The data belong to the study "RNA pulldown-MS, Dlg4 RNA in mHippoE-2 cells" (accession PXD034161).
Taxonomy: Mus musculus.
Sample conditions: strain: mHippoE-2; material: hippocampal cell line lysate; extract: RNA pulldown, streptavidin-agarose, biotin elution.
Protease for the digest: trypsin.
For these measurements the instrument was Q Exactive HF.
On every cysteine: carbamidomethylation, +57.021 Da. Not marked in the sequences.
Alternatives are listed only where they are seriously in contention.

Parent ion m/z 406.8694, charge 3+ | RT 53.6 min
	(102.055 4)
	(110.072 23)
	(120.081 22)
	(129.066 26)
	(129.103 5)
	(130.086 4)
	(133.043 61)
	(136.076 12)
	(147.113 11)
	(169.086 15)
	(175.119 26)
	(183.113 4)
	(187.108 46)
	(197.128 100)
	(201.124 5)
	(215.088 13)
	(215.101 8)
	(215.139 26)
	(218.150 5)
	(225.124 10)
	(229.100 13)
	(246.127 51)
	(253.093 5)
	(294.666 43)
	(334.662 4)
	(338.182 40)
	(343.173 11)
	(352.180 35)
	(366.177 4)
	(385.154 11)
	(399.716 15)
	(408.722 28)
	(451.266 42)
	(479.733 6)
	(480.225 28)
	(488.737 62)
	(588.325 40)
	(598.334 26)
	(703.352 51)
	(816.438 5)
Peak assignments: 175.119 = y(1) +R | 338.182 = y(2) +Y | 451.266 = y(3) +L | 588.325 = y(4) +H | 294.666 = y(4)++ | 703.352 = y(5) +D | 352.180 = y(5)++ | 816.438 = y(6) +L | 408.722 = y(6)++ | 488.737 = y(7)++ +C | 343.173 = y(5)-H2O++ | 399.716 = y(6)-H2O++ | 479.733 = y(7)-H2O++ | 480.225 = y(7)-NH3++ | 225.124 = b(2)-H2O | 385.154 = b(3)-H2O | 102.055 = a(1) | 215.139 = a(2) | 253.093 = int(DH) | 366.177 = int(LDH) | 110.072 = Imm-H | 133.043 = Imm-C(cam) | 136.076 = Imm-Y
Proposed peptide: EICLDHLYR (99%)
Molecular formula: C53H83N15O16S; Precursor error: +0.1 ppm; Backbone bonds with an ion: 7 of 8; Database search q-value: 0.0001; Taxon: Mus musculus; Precursor neutral mass: 1217.586 Da; Stretches of unproven order: E1-I2